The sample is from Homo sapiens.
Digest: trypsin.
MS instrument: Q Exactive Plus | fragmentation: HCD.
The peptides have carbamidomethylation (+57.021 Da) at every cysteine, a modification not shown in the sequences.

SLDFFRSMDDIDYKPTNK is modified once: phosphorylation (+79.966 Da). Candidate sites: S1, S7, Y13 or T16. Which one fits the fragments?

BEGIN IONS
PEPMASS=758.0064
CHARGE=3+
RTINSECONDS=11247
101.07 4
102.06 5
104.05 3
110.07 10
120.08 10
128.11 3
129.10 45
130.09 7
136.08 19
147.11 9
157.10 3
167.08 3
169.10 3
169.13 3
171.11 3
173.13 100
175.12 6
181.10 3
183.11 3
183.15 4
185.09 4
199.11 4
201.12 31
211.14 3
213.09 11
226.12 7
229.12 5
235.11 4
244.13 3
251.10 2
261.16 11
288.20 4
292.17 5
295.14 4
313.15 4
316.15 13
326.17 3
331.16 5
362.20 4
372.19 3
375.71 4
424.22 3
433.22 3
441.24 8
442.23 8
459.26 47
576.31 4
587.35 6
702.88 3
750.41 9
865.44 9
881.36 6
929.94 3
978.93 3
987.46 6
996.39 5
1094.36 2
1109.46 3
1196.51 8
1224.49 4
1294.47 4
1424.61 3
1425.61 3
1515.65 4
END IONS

ion(s): b2 at 201.12, b3 at 316.15 and y15++ at 978.93 | fits: S7 | does not fit: S1. Judged by y6++ at 375.71, y6 at 750.41 and y7 at 865.44, the fit is to S7 and not to Y13. Evidence: y4 at 459.26, y6 at 750.41 and y7 at 865.44. Fits S7. Does not fit T16. The site is S7, and the peptide is written SLDFFRS[Phospho]MDDIDYKPTNK.

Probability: 99%
Interpreted peaks:
  104.05 imm M
  120.08 imm F
  129.10 y1-H2O
  130.09 y1-NH3
  136.08 imm Y
  147.11 y1
  171.11 int(PT-CO)
  173.13 a2
  181.10 int(PT-H2O)
  183.11 b2-H2O
  199.11 int(PT)
  201.12 b2
  229.12 int(LD)
  244.13 y2-NH3
  261.16 y2
  292.17 int(YK)
  295.14 int(PTN-H2O)
  313.15 int(PTN)
  316.15 b3
  362.20 y3
  375.71 y6++
  424.22 y7-H2O++
  433.22 y7++
  441.24 y4-H2O
  442.23 y4-NH3
  459.26 y4
  587.35 y5
  750.41 y6
  865.44 y7
  929.94 y15-H3PO4++
  978.93 y15++
  987.46 y16-H3PO4++
  1196.51 b10-H3PO4
  1294.47 b10
  1424.61 b12-H3PO4
  1425.61 b12-H3PO4 13C